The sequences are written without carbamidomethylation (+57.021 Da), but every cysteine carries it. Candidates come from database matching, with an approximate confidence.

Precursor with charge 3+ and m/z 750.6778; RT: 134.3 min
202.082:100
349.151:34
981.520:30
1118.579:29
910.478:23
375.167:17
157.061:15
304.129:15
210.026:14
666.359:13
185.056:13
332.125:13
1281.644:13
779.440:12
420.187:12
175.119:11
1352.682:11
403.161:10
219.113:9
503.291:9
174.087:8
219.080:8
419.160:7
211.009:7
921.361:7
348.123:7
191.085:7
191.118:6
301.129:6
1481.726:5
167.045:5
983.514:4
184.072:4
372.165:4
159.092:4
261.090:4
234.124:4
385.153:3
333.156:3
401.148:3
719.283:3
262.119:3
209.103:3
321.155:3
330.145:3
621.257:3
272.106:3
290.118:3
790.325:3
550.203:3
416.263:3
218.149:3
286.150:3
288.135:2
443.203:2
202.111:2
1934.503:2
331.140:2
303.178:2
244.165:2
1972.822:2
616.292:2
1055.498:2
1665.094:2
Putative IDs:
  SNFAMSMEAYHAMLYSLQR | almost certain
PTMs: none; Chemical formula: C98H148N26O29S3; Monoisotopic mass: 2249.0068 Da; Precursor error: +2.1 ppm; Explained intensity: 77%; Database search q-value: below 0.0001; Organism: Leishmania tarentolae; Neutral mass: 2249.012 Da; Order taken from the database: S1-N2, M5-M7
Fragment assignments: 174.09 = a2; 175.12 = y1; 184.07 = b2-H2O; 185.06 = b2-NH3; 191.09 = internal MS-CO; 191.12 = internal FA-CO; 202.08 = b2; 209.10 = internal HA; 219.08 = internal MS; 219.11 = internal FA; 234.12 = internal NF-CO; 261.09 = internal ME; 262.12 = internal NF; 272.11 = internal AMS-H2O; 286.15 = y2-NH3; 290.12 = internal AMS; 301.13 = internal YH; 303.18 = y2; 321.16 = a3; 331.14 = b3-H2O; 332.13 = b3-NH3; 333.16 = internal NFA; 348.12 = internal SME; 349.15 = b3; 372.17 = internal AYH; 403.16 = b4-NH3; 416.26 = y3; 419.16 = internal SMEA; 420.19 = b4; 443.20 = internal AYHA; 503.29 = y4; 666.36 = y5; 779.44 = y6; 910.48 = y7; 981.52 = y8; 1118.58 = y9; 1281.64 = y10; 1352.68 = y11; 1481.73 = y12

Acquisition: The study covers Leishmania tarentolae and Trypanosoma cruzi cruzi. Proteins were subjected to digestion with trypsin. Measured on Q Exactive (HCD).